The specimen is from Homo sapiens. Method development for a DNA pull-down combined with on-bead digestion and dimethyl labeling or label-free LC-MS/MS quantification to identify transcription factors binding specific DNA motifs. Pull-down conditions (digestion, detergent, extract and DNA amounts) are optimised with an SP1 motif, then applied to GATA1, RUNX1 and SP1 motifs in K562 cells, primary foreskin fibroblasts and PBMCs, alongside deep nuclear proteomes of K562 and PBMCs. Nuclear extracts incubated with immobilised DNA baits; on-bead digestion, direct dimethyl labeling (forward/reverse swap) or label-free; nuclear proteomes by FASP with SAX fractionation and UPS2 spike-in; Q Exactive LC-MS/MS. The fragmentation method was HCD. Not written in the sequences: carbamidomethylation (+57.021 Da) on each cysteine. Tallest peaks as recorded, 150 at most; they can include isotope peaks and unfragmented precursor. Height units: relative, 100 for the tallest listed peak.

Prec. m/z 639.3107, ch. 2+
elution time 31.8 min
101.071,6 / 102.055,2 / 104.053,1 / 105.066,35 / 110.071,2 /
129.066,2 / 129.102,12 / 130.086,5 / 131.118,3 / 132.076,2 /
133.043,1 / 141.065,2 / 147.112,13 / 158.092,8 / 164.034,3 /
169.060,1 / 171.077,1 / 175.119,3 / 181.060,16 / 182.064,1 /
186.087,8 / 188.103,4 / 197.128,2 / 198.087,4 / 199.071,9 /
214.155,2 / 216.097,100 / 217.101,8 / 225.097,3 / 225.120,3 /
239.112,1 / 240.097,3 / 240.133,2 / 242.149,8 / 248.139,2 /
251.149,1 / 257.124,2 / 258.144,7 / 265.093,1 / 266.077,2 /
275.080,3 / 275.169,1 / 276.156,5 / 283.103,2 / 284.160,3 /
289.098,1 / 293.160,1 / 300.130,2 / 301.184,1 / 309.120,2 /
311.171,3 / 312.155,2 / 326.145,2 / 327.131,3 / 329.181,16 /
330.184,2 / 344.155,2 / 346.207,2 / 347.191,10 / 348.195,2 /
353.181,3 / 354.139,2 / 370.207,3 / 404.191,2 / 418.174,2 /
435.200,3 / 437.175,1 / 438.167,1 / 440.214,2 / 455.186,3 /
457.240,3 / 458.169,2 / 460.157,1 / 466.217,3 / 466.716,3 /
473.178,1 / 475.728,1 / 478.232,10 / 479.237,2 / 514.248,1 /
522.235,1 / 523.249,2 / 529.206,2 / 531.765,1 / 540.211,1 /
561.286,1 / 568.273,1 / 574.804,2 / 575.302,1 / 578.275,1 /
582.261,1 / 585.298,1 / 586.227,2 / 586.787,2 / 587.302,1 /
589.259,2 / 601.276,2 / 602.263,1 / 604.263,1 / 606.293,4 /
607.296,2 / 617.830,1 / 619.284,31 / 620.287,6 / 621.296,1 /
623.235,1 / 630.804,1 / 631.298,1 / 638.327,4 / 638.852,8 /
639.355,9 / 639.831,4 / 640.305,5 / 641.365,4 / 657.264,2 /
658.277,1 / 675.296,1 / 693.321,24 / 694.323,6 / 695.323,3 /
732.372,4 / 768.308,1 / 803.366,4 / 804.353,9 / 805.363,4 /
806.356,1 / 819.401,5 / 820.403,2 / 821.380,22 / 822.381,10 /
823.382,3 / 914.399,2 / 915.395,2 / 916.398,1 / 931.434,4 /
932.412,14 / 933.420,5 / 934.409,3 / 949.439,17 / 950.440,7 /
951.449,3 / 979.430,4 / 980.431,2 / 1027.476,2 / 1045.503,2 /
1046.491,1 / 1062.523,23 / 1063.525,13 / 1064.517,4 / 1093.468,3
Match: SQLQQSQMAEK 99%
PTMs: none
Backbone bonds with an ion: 9 of 10
Measured neutral mass: 1276.607 Da
Identified fragments:
  147.11 y1
  276.16 y2
  347.19 y3
  478.23 y4
  606.29 y5
  693.32 y6
  821.38 y7
  949.44 y8
  1062.52 y9
  531.77 y9++
  216.10 b2
  329.18 b3
  457.24 b4
  585.30 b5
  931.43 b8
  129.10 y1-H2O
  130.09 y1-NH3
  258.14 y2-H2O
  589.26 y5-NH3
  803.37 y7-H2O
  804.35 y7-NH3
  932.41 y8-NH3
  466.22 y8-H2O++
  1045.50 y9-NH3
  523.25 y9-NH3++
  586.79 y10-H2O++
  198.09 b2-H2O
  199.07 b2-NH3
  311.17 b3-H2O
  312.16 b3-NH3
  440.21 b4-NH3
  568.27 b5-NH3
  914.40 b8-NH3
  188.10 a2
  301.18 a3
  214.16 int. QL-CO
  242.15 int. QL
  257.12 int. QQ
  326.15 int. QQS-H2O
  344.16 int. QQS
  370.21 int. QLQ
  418.17 int. SQMA
  101.07 imm. Q
  102.06 imm. E
  104.05 imm. M
  217.10 b2 isotope
  330.18 b3 isotope
  348.20 y3 isotope
  466.72 y8-H2O++ isotope
  479.24 y4 isotope
  607.30 y5 isotope
  694.32 y6 isotope
  695.32 y6 2nd isotope
  805.36 y7-NH3 isotope
  822.38 y7 isotope
  823.38 y7 2nd isotope
  915.40 b8-NH3 isotope
  916.40 b8-NH3 2nd isotope
  933.42 y8-NH3 isotope
  950.44 y8 isotope
  951.45 y8 2nd isotope
  1063.53 y9 isotope
Looks chimeric with: NANCSLPSCQK, 2+, precursor 639.78. Ions: b2 186.09, y2 275.17, b3 300.13, y3 435.20, b4 460.16, y4 522.24, y5 619.28, y6 732.37, y7 819.40, y8 979.43, y9 1093.47